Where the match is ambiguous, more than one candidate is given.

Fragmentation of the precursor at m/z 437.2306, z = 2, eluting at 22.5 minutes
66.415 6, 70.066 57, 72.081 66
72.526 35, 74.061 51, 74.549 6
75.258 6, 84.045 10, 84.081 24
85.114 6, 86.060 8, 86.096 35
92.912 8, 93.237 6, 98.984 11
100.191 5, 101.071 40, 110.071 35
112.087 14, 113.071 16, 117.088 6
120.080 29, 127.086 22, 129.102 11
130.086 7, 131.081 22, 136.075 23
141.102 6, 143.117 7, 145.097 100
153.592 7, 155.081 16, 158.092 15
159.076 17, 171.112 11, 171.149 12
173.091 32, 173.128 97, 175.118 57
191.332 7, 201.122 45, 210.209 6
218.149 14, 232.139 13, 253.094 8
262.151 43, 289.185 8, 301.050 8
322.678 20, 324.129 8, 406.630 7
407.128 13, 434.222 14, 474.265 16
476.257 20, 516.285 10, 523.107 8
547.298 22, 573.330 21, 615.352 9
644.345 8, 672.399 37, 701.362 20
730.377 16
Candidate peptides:
* TAGPAGPFR, probability 99%
Elemental formula: C39H60N12O11; Error: -4.3 ppm; Bonds covered: 5 of 8; Taxon: Nitrospira moscoviensis
Annotation: 175.118 = y1, 476.257 = y4, 547.298 = y5, 644.345 = y6, 322.678 = y6++, 701.362 = y7, 173.091 = b2, 158.092 = y1-NH3, 155.081 = b2-H2O, 74.061 = a1, 145.097 = a2, 70.066 = immonium P, 112.087 = immonium R-NH3, 120.080 = immonium F

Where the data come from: This one is from Nitrospira moscoviensis. Protease: trypsin. Measurements were performed with Q Exactive as the instrument.